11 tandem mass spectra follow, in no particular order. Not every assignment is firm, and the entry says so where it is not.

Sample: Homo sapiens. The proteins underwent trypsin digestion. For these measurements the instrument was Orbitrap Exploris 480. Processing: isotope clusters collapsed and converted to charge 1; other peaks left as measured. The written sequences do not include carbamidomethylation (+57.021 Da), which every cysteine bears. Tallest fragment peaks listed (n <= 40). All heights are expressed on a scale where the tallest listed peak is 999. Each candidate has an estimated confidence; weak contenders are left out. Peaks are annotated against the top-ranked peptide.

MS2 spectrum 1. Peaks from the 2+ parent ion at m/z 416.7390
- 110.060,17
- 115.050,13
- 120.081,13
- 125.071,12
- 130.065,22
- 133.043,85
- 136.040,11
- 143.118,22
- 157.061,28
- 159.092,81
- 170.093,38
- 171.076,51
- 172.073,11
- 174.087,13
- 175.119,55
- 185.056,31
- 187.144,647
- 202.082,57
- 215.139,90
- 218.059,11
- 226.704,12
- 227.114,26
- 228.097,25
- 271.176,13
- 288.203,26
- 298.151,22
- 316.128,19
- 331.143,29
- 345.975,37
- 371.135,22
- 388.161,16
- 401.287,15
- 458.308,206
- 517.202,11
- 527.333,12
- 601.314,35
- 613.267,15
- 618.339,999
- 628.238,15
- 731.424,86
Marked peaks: 175.119 [y1 +R], 288.203 [y2 +L], 401.287 [y3 +L], 458.308 [y4 +G], 618.339 [y5 +C], 731.424 [y6 +L], 215.139 [b2 +TL], 271.176 [y2-NH3], 601.314 [y5-NH3], 187.144 [a2], 218.059 [internal CG], 331.143 [internal LCG], 133.043 [immonium C(cam)]
Potential peptides:
* TLCGLLR	very strong, 99%
Chemical formula: C35H65N11O10S; Bond coverage: 6 of 6; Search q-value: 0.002; Order taken from the database: none

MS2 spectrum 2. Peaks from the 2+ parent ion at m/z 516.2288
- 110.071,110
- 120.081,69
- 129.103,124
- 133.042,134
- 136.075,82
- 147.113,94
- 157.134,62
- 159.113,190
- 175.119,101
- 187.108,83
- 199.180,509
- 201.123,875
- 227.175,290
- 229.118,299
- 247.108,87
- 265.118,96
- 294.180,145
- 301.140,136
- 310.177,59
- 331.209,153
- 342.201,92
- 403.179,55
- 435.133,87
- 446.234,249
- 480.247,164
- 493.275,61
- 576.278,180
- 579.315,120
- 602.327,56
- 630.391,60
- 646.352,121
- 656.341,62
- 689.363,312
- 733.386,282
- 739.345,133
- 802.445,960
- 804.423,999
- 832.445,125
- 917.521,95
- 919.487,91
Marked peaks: 147.113 [y1 +K], 294.180 [y2 +F], 480.247 [y4 +AD], 579.315 [y5 +V], 739.345 [y6 +C], 129.103 [y1-H2O], 435.133 [b3-H2O], 265.118 [a2], 120.081 [immonium F], 133.042 [immonium C(cam)], 136.075 [immonium Y]
Potential peptides:
* EYCVADFK	strong, 90%
Chemical formula: C46H66N10O15S; Bond coverage: 5 of 7; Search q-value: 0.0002; Order taken from the database: E1-Y2, A5-D6

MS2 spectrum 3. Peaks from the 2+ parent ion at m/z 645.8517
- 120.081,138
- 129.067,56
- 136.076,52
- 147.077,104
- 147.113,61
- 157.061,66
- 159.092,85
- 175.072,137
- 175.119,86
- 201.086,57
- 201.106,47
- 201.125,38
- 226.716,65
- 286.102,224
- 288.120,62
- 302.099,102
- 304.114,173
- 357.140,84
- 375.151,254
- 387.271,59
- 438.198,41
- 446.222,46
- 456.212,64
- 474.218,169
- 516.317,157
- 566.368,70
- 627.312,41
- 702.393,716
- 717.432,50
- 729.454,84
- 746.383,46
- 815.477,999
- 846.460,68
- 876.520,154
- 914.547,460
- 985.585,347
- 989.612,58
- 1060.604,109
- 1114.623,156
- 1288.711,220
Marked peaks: 147.113 [y1 +K], 729.454 [y6], 876.520 [y7 +F], 989.612 [y8 +L], 302.099 [b3 +DGE], 120.081 [immonium F]
Potential peptides:
* DGELFEIVIQK	strong, 90%
Chemical formula: C59H95N13O19; Bond coverage: 4 of 10; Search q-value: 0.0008; Order taken from the database: D1-E3, E6-Q10

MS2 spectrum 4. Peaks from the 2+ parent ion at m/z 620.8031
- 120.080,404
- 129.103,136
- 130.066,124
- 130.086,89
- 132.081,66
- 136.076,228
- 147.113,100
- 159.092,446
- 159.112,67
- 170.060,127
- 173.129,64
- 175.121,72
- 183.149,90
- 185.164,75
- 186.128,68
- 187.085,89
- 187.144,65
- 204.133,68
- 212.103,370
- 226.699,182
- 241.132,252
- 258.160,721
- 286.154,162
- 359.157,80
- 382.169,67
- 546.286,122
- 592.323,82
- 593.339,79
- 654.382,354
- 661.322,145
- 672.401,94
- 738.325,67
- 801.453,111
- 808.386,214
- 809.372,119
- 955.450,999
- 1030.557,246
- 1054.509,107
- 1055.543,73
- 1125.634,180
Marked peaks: 147.113 [y1 +K], 546.286 [y5], 661.322 [y6 +D], 808.386 [y7 +F], 955.450 [y8 +F], 1054.509 [y9 +V], 286.154 [b2 +WV], 129.103 [y1-H2O], 130.086 [y1-NH3], 258.160 [a2], 120.080 [immonium F], 159.092 [immonium W]
Potential peptides:
* WVFFDDANVK	very strong, 99%
Chemical formula: C60H81N13O16; Bond coverage: 6 of 9; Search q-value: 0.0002; Order taken from the database: D6-V9

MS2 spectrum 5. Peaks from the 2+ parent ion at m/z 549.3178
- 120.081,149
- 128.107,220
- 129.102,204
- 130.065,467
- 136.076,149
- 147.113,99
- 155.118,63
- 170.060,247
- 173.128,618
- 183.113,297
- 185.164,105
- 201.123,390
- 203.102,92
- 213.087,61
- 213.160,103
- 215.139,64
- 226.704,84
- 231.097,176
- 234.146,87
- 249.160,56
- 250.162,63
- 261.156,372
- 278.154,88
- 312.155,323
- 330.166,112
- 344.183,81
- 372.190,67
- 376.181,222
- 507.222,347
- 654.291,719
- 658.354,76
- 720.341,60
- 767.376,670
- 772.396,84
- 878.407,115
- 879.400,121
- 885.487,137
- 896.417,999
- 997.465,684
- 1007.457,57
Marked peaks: 658.354 [y6], 772.396 [y7 +N], 885.487 [y8 +L], 213.160 [b2 +LV], 185.164 [a2]
Potential peptides:
* LVLNTAVPDR	strong, 90%
Chemical formula: C48H84N14O15; Bond coverage: 3 of 9; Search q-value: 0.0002; Order taken from the database: L1-V2, T5-R10

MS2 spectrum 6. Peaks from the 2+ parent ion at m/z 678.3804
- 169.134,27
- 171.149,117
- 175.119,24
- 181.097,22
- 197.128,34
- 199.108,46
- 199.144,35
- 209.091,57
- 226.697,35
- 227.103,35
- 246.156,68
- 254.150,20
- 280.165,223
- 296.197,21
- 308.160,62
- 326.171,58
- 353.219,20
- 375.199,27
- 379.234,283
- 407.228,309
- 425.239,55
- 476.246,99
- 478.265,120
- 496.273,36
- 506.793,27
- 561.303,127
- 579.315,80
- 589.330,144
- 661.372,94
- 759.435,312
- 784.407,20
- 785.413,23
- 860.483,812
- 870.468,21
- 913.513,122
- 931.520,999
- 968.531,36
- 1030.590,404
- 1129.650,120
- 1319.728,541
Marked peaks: 175.119 [y1 +R], 246.156 [y2 +A], 375.199 [y3 +E], 476.246 [y4 +T], 589.330 [y5 +L], 759.435 [y7 +VA], 860.483 [y8 +T], 931.520 [y9 +A], 1030.590 [y10 +V], 1129.650 [y11 +V], 227.103 [b2 +EP], 326.171 [b3 +V], 425.239 [b4 +V], 496.273 [b5 +A], 913.513 [y9-H2O], 506.793 [y10-H2O++], 209.091 [b2-H2O], 308.160 [b3-H2O], 407.228 [b4-H2O], 478.265 [b5-H2O], 579.315 [b6-H2O], 199.108 [a2], 169.134 [internal PV-CO], 171.149 [internal VV-CO], 197.128 [internal PV], 199.144 [internal VV], 296.197 [internal PVV]
Potential peptides:
* EPVVATVALTEAR	very strong, 99%
Chemical formula: C59H102N16O20; Bond coverage: 10 of 12; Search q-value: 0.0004; Order taken from the database: E1-P2, V7-A8

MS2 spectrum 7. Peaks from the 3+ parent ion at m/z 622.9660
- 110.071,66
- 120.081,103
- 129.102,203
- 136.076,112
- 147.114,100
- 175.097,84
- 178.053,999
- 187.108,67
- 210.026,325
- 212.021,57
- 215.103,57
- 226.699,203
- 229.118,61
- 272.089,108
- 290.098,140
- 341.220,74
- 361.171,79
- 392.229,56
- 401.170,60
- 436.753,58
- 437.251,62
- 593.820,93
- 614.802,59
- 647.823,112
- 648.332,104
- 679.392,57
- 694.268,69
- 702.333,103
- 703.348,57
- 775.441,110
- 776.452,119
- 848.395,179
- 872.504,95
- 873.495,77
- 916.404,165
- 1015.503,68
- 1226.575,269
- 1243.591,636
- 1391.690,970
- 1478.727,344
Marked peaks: 147.114 [y1 +K], 647.823 [y13++], 1391.690 [y14 +P], 1478.727 [y15 +S], 290.098 [b3 +SSD], 129.102 [y1-H2O], 272.089 [b3-H2O], 110.071 [immonium H]
Potential peptides:
* SSDVSPPLGQHETGGSPSK	strong, 90%
Chemical formula: C77H123N23O31; Bond coverage: 5 of 18; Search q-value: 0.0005; Order taken from the database: S1-D3, P7-S18

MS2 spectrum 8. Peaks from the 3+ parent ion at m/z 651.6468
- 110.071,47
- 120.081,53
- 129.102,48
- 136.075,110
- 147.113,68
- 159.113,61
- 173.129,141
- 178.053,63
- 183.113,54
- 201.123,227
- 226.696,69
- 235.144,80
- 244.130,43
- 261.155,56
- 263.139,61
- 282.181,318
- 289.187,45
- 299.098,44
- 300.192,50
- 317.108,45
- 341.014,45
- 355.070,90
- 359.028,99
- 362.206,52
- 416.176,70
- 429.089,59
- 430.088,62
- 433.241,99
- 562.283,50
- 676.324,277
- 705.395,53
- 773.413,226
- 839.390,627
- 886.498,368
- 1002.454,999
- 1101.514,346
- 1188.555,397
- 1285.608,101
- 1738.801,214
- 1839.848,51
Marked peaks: 1738.801 [y15], 1839.848 [y16 +T], 110.071 [immonium H], 136.075 [immonium Y]
Potential peptides:
* LTADSSHYLCHEVAPPR	weak, 60%
* KVTKPCSDTSESDLETR	very weak, 5%
Another sequence also explains some of the peaks.

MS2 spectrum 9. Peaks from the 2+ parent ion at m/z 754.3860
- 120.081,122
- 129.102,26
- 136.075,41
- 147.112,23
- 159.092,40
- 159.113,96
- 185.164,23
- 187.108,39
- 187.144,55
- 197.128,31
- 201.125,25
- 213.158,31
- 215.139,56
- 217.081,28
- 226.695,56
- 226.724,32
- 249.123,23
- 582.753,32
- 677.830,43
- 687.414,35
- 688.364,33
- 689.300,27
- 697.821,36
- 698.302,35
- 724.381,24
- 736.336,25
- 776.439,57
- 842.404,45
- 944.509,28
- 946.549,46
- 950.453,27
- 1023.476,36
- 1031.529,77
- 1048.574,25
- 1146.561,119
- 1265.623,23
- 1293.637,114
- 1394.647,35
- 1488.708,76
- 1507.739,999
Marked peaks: 147.112 [y1 +K], 687.414 [y6], 944.509 [y8 +EQ], 1031.529 [y9 +S], 1146.561 [y10 +D], 1293.637 [y11 +F], 215.139 [b2 +IT], 129.102 [y1-H2O], 197.128 [b2-H2O], 187.144 [a2], 120.081 [immonium F]
Potential peptides:
* ITFDSEQLQEAVK	very strong, 99%
Chemical formula: C66H106N16O24; Bond coverage: 6 of 12; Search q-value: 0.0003; Order taken from the database: I1-T2, E6-Q7, L8-V12

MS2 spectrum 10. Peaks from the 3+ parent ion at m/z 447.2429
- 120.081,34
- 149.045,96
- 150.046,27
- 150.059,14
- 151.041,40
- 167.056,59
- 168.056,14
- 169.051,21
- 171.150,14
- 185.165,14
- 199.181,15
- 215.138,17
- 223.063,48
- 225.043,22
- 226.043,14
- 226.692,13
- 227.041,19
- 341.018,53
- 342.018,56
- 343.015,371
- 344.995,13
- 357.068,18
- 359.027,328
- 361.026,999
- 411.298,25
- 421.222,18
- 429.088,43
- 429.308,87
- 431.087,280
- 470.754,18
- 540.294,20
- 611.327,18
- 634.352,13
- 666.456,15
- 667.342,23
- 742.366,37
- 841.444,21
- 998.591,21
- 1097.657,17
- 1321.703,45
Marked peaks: 540.294 [y4], 611.327 [y5 +A], 742.366 [y6 +M], 841.444 [y7 +V], 421.222 [y7++], 470.754 [y8++ +V]
Potential peptides:
* QTAVVVMAHLDR	strong, 90%
Chemical formula: C57H98N18O17S; Bond coverage: 5 of 11; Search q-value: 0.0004; Order taken from the database: Q1-V4, H9-R12

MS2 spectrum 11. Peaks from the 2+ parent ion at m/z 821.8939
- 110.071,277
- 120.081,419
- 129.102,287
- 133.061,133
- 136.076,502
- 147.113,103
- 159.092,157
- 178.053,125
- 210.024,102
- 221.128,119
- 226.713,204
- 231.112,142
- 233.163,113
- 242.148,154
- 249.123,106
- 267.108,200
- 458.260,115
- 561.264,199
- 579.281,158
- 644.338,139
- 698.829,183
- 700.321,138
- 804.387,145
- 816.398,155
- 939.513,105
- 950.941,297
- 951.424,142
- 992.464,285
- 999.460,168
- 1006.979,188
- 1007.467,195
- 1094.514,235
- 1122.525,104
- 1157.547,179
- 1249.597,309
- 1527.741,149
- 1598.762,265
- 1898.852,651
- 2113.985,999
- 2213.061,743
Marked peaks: 147.113 [y1 +K], 458.260 [y4 +PVD], 644.338 [y5 +W], 267.108 [b2 +HE], 999.460 [b9], 129.102 [y1-H2O], 110.071 [immonium H], 120.081 [immonium F], 159.092 [immonium W]
Potential peptides:
* HELSNFVGDWPVDK	strong, 90%
Chemical formula: C75H107N19O23; Bond coverage: 4 of 13; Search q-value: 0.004; Order taken from the database: H1-E2, L3-D9, P11-D13